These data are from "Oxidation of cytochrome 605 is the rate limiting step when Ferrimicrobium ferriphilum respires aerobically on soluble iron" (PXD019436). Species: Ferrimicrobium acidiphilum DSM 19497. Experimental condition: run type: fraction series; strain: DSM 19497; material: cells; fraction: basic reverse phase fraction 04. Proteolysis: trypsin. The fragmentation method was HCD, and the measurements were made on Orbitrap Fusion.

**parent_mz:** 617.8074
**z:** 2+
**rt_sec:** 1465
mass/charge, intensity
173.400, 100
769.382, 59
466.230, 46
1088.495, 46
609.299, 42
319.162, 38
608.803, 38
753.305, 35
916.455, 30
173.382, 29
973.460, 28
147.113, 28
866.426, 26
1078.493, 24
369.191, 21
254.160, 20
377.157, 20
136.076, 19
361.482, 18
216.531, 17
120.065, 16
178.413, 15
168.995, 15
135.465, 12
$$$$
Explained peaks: y1 (147.113), y3 (319.162), y4 (466.230), y8 (866.426), y10 (1078.493), b2 (254.160), b3 (369.191), b7 (769.382), b8 (916.455), b9 (973.460), b10 (1088.495), precursor-H2O++ (608.803), precursor-NH3++ (609.299)
Candidates: {"RPN[Deamidated]SEAIFGDK": "very high"}
Chemical formula: C53H83N15O19; Precursor mass error: +1.0 ppm; Bond coverage: 7 of 10; Protein: Dihydrolipoyl dehydrogenase (lpdG, A0A0D8FY79); Precursor neutral mass: 1233.600 Da; Residues whose order the peaks leave open: S4-I7